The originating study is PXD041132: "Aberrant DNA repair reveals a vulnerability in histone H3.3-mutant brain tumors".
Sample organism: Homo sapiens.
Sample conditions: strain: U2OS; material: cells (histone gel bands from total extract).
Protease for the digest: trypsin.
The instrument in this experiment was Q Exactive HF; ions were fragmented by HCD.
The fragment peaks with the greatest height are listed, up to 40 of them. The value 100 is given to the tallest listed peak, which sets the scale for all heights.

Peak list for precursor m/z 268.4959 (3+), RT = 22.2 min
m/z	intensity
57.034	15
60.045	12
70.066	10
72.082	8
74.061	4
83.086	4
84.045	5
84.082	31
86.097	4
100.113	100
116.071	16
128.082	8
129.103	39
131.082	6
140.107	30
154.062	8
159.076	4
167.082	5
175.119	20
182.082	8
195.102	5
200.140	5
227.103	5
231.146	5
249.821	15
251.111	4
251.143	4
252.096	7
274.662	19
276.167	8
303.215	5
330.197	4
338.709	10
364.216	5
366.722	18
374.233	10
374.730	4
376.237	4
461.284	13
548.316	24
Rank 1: AK[Propionyl]SSAKR
Reliability: very likely
Modifications: propionylation on K2; Molecular formula: C33H62N12O11; Theoretical neutral mass: 802.4661 Da; Share of listed intensity explained: 29%; Bonds covered: 5 of 6; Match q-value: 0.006; Species: Homo sapiens
Matched peaks: {"immonium S": 60.045, "immonium K-NH3": 84.082, "y1+": 175.119, "y4++": 231.146, "y5++": 274.662, "y2+": 303.215, "y6++": 366.722, "y4+": 461.284, "y5+": 548.316}